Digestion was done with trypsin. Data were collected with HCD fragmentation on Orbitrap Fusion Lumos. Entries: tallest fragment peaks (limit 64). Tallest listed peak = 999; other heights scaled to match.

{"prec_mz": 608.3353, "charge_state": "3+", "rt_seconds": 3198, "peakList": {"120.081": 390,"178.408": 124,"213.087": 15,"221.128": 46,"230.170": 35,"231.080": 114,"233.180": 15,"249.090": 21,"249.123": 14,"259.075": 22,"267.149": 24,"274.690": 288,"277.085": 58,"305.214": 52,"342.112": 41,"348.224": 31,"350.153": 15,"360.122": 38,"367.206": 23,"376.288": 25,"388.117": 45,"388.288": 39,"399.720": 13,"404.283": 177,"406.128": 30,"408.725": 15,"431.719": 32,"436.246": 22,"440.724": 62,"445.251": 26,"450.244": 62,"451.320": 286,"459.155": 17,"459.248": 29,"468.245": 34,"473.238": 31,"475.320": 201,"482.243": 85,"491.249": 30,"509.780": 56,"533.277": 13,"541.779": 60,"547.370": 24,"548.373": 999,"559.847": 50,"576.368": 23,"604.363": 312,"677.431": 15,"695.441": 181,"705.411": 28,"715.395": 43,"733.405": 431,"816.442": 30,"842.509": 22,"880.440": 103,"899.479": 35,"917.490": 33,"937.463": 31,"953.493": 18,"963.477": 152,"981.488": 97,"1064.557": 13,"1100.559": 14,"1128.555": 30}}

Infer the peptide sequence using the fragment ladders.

The precursor at m/z 608.3353, charge 3+, has a neutral mass of 1821.984 Da.

y ladder, read from the C-terminal end, beginning with water plus a proton (19.018):
y1 451.320: +432.302 = K(+304.21)
y2 548.373: +97.053 = P
y3 695.441: +147.068 = F
y4 842.509: +147.068 = F
Delta (MH+ - last y): 980.48 = a gap, not read here

Starting from a proton (1.007), the b series reads from the N-terminus:
b1 404.283: +403.276 = V with the terminal +304.21
b2 475.320: +71.037 = A
b3 604.363: +129.043 = E
b4 733.405: +129.042 = E
b5 880.440: +147.035 = M(+15.99)
b6 981.488: +101.048 = T
b7 1128.555: +147.067 = F
(MH+ - H2O) less the final b ion: 676.43 = a gap, not read here

The sequence assigned to this spectrum is [+304.2071]-VAEEM[+15.9949]TFFPK[+304.2071], and its computed mass is 1821.983 Da.

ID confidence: 0.99
Identified fragments:
ion	m/z
y1	451.320
y2	548.373
y2^2	274.690
y3	695.441
y3^2	348.224
y4	842.509
b1	404.283
b2	475.320
b3	604.363
b4	733.405
b5	880.440
b6	981.488
b7	1128.555
y3-H2O	677.431
b4-H2O	715.395
b5-CH4SO	816.442
b6-CH4SO	917.490
b6-H2O	963.477
b7-CH4SO	1064.557
a1	376.288
a3	576.368
a4	705.411
a6	953.493
a7	1100.559
int TF-CO	221.128
int M[+15.9949]T-H2O	231.080
int M[+15.9949]T	249.090
int TF	249.123
int EM[+15.9949]-H2O	259.075
int EM[+15.9949]	277.085
int EEM[+15.9949]-H2O	388.117
int EEM[+15.9949]	406.128
imm. F	120.081
cleaved tag	305.214